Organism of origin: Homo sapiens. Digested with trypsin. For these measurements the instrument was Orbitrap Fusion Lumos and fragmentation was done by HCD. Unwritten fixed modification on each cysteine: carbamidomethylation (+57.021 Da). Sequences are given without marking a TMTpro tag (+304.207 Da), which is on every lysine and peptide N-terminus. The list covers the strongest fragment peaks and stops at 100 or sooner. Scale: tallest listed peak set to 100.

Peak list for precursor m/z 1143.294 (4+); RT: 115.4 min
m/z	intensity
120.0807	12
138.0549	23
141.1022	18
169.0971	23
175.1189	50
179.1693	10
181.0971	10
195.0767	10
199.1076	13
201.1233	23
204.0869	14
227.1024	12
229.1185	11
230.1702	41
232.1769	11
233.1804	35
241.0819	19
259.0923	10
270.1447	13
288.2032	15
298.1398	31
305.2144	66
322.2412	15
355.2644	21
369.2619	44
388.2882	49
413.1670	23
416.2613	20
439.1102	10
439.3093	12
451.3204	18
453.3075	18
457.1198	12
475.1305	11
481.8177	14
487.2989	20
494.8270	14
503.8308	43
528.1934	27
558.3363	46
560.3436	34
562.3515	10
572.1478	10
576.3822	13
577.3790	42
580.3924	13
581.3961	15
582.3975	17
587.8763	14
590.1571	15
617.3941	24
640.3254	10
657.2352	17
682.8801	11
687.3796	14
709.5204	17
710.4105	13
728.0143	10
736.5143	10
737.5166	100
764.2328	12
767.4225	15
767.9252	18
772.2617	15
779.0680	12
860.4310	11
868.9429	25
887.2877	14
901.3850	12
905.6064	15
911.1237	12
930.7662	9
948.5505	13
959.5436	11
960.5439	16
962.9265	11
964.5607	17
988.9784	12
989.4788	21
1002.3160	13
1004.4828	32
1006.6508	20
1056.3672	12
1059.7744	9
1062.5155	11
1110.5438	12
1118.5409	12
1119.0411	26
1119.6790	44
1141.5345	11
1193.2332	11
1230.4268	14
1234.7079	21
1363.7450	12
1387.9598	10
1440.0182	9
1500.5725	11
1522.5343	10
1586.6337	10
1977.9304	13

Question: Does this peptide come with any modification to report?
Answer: Yes. Mods: phosphorylation on S19.

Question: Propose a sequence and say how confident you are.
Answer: KPATPAEDDEDDDIDLFGS[Phospho]DNEEEDKEAAQLR, firm

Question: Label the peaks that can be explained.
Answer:
175.1189  y1+
288.2032  y2+
416.2613  y3+
487.2989  y4+
558.3363  y5+
687.3796  y6+
1119.6790  y7+
560.3436  y7++
1234.7079  y8+
1363.7450  y9+
737.5166  b1+
369.2619  b1++
905.6064  b3+
453.3075  b3++
1006.6508  b4+
503.8308  b4++
587.8763  b6++
767.4225  b9++
1004.4828  b13++
1118.5409  b15++
988.9784  y15-H3PO4++
1062.5155  y16-H3PO4++
494.8270  b4-H2O++
709.5204  a1+
270.1447  int(PAT)
298.1398  int(PAE)
413.1670  int(PAED)
475.1305  int(DDED)
528.1934  int(PAEDD)
657.2352  int(PAEDDE)
120.0807  F immonium
305.2144  intact tag
767.9252  b9++ isotope
989.4788  y15-H3PO4++ isotope
1119.0411  b15++ isotope

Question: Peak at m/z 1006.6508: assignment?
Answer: Ion: b4+. m/z: 1006.6508. Corresponds to the first 4 residues (KPAT), charge 1+.

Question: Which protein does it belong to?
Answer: Elongation factor 1-delta (EEF1D, P29692), residues 144 to 175.

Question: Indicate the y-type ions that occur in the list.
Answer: y1, y2, y3, y4, y5, y6, y7, y8 and y9.